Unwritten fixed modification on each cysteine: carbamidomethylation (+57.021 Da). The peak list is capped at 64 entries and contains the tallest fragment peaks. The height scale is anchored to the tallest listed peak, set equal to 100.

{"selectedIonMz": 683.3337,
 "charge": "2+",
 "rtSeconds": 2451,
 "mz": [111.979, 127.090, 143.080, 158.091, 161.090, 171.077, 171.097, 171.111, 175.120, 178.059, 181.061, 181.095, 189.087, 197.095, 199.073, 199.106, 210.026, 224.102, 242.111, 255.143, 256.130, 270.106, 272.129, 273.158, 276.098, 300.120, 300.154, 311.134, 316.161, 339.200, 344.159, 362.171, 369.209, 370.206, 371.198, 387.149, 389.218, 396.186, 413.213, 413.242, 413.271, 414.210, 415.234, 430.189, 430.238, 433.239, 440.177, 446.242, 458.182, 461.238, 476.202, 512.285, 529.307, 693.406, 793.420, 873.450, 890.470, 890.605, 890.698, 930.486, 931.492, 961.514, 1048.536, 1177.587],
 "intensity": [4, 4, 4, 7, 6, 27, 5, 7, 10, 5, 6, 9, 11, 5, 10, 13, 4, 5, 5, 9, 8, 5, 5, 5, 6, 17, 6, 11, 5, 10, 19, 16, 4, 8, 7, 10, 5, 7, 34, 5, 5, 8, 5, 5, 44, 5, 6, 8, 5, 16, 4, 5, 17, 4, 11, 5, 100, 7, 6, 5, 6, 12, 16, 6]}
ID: STESAPTYVPGTR
Confidence: high, 99%
Modifications: none
Calculated monoisotopic mass: 1364.6572 Da
Precursor mass error: -3.2 ppm
Intensity explained: 67%
Bond coverage: 8 of 12
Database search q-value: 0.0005
Organism: Chlamydomonas reinhardtii
Observed mass: 1364.653 Da
Residues whose order the peaks leave open: S1-T2, T7-Y8, P10-T12
Fragment ions:
890.470: y8
430.238: y4
413.213: y4-NH3
171.077: b2-H2O
344.159: internal-PTY-H2O
529.307: y5
300.120: b3-H2O
1048.536: y10
362.171: internal-PTY
461.238: internal-PTYV
199.106: internal-PT
961.514: y9
189.087: b2
793.420: y7
387.149: b4-H2O
175.120: y1
181.095: internal-PT-H2O
256.130: internal-SAP
171.111: internal-PT-CO
158.091: y1-NH3
161.090: a2
1177.587: y11
316.161: y3-NH3
512.285: y5-NH3
873.450: y8-NH3
458.182: b5-H2O
476.202: b5

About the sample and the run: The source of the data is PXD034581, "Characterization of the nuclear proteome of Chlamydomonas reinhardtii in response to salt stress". The sample analysed here came from Chlamydomonas reinhardtii. Experimental condition: strain: CC-503 cw92 mt+; material: cells; extract: nuclear proteins; medium: TAP medium; time: 24 h. The sample was digested using trypsin. Instrument used: maXis.